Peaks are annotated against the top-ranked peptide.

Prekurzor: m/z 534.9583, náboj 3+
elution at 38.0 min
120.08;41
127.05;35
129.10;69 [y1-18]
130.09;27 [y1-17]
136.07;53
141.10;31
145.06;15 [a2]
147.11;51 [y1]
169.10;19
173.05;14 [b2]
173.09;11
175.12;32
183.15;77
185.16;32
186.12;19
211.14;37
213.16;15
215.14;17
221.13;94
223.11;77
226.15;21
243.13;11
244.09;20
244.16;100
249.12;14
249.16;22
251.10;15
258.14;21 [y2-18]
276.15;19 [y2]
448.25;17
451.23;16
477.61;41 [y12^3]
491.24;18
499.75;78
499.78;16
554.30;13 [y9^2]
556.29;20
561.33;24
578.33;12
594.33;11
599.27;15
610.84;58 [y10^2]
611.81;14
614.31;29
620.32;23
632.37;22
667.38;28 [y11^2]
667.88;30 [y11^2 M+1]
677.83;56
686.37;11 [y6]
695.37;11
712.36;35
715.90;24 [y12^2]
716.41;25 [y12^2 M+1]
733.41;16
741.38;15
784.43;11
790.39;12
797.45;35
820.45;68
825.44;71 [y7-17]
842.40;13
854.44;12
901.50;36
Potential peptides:
  GDPIIQHRPALEEK	0.99
Modified residues: none
Elemental formula: C70H115N21O22
Calculated monoisotopic mass: 1601.8526 Da
Error: +0.3 ppm
Intensity explained: 27%
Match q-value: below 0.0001
Neutral mass: 1601.853 Da

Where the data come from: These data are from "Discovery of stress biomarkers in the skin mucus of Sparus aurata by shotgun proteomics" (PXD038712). Sampled organism(s): Sparus aurata. Sample details: material: skin mucus; treatment: hypoxia. The proteins were cleaved with trypsin. MS used: Q Exactive.